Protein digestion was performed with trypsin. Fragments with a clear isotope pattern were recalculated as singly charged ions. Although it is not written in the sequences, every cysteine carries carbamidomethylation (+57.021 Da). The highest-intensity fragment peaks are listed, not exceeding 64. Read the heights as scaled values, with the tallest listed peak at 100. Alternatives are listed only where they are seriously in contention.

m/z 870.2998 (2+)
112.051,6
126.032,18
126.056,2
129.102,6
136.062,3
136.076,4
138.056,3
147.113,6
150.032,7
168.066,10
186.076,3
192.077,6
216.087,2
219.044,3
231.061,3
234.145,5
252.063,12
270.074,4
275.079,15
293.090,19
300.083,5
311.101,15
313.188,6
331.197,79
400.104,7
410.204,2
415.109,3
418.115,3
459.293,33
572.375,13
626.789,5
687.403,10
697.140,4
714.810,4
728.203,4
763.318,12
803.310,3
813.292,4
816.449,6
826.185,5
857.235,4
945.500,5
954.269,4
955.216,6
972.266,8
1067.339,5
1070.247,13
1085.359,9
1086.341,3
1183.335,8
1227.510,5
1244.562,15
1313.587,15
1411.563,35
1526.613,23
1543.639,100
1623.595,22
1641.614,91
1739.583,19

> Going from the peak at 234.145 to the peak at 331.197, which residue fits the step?
The difference is 97.052, which corresponds to proline (P), residue mass 97.053.

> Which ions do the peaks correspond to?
{"y3": 331.197, "y12-H3PO4": 1411.563, "y4": 459.293, "precursor": 1739.583, "y11-H3PO4": 1244.562, "b9-H3PO4": 1070.247, "y5": 572.375, "y6": 687.403, "b10-H3PO4": 1183.335, "y7": 816.449, "y1": 147.113, "y1-H2O": 129.102, "y3-H2O": 313.188, "b8-H3PO4": 955.216, "b3-H3PO4": 300.083, "y10": 1227.510, "b7-H3PO4": 826.185, "y2": 234.145, "b6-H3PO4": 697.140, "b4-H3PO4": 415.109, "b2": 231.061}

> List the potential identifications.
DDS(ph)DS(ph)DEEDIKPSK
Match probability: 0.99

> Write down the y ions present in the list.
y1, y2, y3, y4, y5, y6, y7 and y10.

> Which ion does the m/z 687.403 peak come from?
For m/z 687.403, the assignment is y6: the last 6 residues (DIKPSK), charge 1+.